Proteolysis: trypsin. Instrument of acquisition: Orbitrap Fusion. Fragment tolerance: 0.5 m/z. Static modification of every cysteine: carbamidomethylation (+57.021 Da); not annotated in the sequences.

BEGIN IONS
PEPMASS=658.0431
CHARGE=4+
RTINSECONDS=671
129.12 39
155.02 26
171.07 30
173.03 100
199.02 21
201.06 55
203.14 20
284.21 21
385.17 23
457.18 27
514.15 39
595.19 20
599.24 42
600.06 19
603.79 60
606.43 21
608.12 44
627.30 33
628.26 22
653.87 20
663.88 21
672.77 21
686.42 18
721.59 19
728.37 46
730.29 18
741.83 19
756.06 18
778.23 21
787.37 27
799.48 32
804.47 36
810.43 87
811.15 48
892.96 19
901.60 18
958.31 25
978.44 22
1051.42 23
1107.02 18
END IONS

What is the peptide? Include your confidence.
{"AEPTEEGNNNNDEKETETIETHK": "very high, 99%"}

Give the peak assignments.
y_1-H2O (129.12); a_2 (173.03); b_2 (201.06); y_2 (284.21); y_3 (385.17); y_4 (514.15); y_5 (627.30); p-H2O++++ (653.87); y_11-H2O++ (663.88); y_11++ (672.77); y_6 (728.37); y_12++ (730.29); y_20+++ or y_13-H2O++ (778.23); y_13++ (787.37); y_21+++ (810.43); y_15++ (901.60); y_16++ or y_8 (958.31); y_17-NH3++ or y_17-H2O++ (978.44); y_18++ (1051.42); y_19-H2O++ (1107.02)

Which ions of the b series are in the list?
b2.

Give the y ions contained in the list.
y2, y3, y4, y5, y6, y11, y12, y13, y15, y18 and y21.

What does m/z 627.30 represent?
The identity of the m/z 627.30 peak is y_5: the last 5 residues (IETHK), charge 1+.